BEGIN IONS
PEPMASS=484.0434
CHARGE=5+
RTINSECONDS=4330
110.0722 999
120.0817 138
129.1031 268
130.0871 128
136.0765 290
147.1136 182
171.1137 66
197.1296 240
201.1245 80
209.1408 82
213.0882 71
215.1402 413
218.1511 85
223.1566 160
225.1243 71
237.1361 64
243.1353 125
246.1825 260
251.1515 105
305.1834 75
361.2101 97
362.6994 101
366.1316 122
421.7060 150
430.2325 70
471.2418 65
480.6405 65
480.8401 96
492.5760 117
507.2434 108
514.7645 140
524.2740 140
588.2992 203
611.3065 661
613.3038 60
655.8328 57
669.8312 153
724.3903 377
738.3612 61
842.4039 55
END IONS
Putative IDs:
1) HIVERYTEFYHVPTHSDASK (0.90)
PTMs: none
Elemental formula: C109H158N30O33
Calculated mass: 2415.1608 Da
Cleavages seen: 9 of 19
Species: Homo sapiens
Matched peaks:
110.0722,imm H
136.0765,imm Y
129.1031,y1-H2O+
197.1296,internal VP
588.2992,b9++
147.1136,y1+
223.1566,a2+
669.8312,b10++
421.7060,y8++
514.7645,b8++
120.0817,imm F
130.0871,y1-NH3+
492.5760,b11+++
507.2434,y5+
251.1515,b2+
480.8401,precursor-NH3^5 isotope
209.1408,internal HV-CO
305.1834,y3+
471.2418,y9++
480.6405,precursor-NH3^5
237.1361,internal HV
738.3612,b11++
842.4039,y8+

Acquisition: The sample was prepared from Homo sapiens. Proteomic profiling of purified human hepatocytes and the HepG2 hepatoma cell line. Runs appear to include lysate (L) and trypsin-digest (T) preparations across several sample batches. Conditions of this sample: method: Q Exactive, LC-MS/MS. Digest: trypsin. Tandem mass spectra were obtained by HCD.